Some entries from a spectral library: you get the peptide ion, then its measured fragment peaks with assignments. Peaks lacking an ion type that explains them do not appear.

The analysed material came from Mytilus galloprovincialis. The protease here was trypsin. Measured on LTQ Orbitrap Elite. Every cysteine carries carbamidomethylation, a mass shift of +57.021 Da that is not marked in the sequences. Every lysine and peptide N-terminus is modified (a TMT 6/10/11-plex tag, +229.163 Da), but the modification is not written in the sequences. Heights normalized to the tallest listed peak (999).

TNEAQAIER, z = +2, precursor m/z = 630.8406
101.070 87 imm Q
112.087 95 imm R-NH3
158.092 162 y(1)-NH3
175.119 999 y(1)
230.170 749 whole tag
287.134 147 y(2)-NH3
303.223 107 a(1)
304.162 131 y(2)
315.129 55 internal NEA
331.218 123 b(1)
417.244 75 y(3)
443.185 61 internal NEAQ
488.282 139 y(4)
546.307 129 a(3)
574.302 580 b(3)
616.338 65 y(5)
617.344 116 a(4)
645.340 609 b(4)
687.378 280 y(6)
745.405 128 a(5)
773.398 593 b(5)
827.401 69 b(6)-NH3
844.435 320 b(6)
930.466 152 y(8)
1260.673 433 precursor
Assignment confidence: 0.99